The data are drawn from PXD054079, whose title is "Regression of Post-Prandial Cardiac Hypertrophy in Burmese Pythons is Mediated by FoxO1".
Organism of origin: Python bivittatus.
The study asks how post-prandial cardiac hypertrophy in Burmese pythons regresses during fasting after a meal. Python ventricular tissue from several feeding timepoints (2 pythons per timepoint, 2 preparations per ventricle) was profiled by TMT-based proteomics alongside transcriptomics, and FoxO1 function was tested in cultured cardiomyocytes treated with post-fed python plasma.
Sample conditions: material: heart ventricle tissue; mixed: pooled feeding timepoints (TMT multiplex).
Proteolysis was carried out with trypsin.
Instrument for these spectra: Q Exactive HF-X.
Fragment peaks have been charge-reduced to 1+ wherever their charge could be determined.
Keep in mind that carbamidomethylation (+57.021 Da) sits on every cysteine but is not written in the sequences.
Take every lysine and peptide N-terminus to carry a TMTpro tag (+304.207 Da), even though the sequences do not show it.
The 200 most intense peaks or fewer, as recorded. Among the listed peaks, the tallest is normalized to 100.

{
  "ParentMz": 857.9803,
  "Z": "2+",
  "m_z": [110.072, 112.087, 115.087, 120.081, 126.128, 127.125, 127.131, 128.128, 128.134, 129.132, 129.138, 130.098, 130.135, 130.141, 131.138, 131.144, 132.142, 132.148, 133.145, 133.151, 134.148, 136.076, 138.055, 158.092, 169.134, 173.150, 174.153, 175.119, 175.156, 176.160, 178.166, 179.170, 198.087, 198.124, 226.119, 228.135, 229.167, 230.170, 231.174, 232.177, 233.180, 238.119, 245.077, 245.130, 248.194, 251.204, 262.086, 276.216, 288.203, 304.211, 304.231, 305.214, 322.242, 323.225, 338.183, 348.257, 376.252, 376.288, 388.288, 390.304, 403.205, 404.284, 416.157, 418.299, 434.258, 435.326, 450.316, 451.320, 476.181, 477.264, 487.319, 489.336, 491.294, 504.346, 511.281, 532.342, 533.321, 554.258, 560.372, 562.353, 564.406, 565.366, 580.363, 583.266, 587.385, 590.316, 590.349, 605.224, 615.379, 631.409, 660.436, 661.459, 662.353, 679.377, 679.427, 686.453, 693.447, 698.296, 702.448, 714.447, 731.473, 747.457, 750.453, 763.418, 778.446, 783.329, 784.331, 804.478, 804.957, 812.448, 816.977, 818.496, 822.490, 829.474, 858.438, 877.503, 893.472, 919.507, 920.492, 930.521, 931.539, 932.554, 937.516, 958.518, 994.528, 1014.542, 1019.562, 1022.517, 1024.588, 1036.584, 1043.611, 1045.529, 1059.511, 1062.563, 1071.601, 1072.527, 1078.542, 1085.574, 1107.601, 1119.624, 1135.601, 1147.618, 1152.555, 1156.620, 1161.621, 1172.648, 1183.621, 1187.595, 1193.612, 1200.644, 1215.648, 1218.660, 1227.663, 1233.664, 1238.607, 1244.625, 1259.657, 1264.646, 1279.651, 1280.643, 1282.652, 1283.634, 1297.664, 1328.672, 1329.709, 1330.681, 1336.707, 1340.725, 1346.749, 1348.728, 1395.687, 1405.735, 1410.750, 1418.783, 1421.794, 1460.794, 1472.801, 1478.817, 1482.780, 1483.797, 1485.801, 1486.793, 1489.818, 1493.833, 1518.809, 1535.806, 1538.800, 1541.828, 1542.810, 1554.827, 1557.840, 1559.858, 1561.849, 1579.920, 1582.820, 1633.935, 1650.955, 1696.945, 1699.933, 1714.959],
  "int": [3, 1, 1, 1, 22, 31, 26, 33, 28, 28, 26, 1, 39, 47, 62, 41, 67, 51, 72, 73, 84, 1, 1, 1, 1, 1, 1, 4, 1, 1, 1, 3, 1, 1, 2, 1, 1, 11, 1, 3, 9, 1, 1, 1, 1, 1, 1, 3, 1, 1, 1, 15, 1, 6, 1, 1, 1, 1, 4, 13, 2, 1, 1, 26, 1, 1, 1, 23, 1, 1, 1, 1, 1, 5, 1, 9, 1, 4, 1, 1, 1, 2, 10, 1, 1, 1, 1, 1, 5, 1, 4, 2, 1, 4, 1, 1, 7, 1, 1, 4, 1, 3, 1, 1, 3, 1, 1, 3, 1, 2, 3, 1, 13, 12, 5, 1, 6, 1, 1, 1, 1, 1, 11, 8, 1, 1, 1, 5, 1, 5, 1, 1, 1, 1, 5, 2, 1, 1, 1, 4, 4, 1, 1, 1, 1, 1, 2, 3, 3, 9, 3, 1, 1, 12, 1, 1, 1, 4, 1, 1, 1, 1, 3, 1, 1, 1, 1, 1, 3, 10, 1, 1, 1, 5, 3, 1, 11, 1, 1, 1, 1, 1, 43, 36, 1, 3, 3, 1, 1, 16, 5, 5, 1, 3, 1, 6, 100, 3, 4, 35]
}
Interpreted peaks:
ion	m/z
y1+ +K	451.320
y2+ +E	580.363
y3+ +L	693.447
y4+ +E	822.490
y5+ +D	937.516
y6+ +V	1036.584
y7+ +M(+15.99)	1183.621
y8+ +N	1297.664
b1+ +I	418.299
b2+ +N	532.342
b3+ +M(+15.99)	679.377
b4+ +V	778.446
b5+ +D	893.472
b6+ +E	1022.517
b7+ +L	1135.601
b8+ +E	1264.646
y2-H2O+	562.353
y4-H2O+	804.478
y5-H2O+	919.507
y5-NH3+	920.492
y6-NH3+	1019.562
y7-CH4SO+	1119.624
y8-CH4SO+	1233.664
y8-H2O+	1279.651
y8-NH3+	1280.643
b3-CH4SO+	615.379
b3-NH3+	662.353
b4-CH4SO+	714.447
b5-CH4SO+	829.474
b6-CH4SO+	958.518
b7-CH4SO+	1071.601
b8-CH4SO+	1200.644
a1+	390.304
a2+	504.346
a4+	750.453
a7+	1107.601
p+	1714.959
int(NM(+15.99)VD)	476.181
cleaved tag	305.214
reporter	126.128
reporter	127.125
reporter	127.131
reporter	128.128
reporter	128.134
reporter	129.132
reporter	129.138
reporter	130.135
reporter	130.141
reporter	131.138
reporter	131.144
reporter	132.142
reporter	132.148
reporter	133.145
reporter	133.151
reporter	134.148
What it could be: {"INM(+15.99)VDELEK": "99%"}
Modified residues: oxidation on M3
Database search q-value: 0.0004
Protein: Lysine--tRNA ligase (KARS, A0A9F2QZR8)
Location: 238-246
Species: Python bivittatus
Measured neutral mass: 1713.946 Da
Residues whose order the peaks leave open: none